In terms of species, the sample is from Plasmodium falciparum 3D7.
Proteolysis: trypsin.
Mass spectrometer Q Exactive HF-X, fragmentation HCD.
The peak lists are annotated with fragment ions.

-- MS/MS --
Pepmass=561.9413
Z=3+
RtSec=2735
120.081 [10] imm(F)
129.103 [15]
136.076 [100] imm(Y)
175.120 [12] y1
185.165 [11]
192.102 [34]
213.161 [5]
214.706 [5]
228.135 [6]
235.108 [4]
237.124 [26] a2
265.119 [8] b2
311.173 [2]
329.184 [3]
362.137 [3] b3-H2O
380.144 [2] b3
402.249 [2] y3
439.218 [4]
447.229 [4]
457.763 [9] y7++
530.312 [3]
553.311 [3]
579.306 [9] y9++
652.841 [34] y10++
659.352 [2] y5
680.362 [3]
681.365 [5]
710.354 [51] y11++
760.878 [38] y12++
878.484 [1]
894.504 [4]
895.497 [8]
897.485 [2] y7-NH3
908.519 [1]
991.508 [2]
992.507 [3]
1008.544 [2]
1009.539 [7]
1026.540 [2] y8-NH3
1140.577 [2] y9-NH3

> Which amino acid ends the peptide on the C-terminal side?
Arginine (R)

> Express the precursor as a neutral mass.
Evaluating 3 × (m/z − 1.00728) gives 1682.802 Da.

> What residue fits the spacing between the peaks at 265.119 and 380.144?
Gap of 115.025 observed, consistent with residue mass 115.027 for aspartate (D).

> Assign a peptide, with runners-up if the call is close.
YTDFNEVREQINR
How sure: 99%
Probable second peptide in the scan: INTLQIYEK, charge 2, m/z 561.31; its peaks: 228.14 is b2, 329.18 is b3, 439.22 is y3, 680.36 is y5, 1008.54 is y8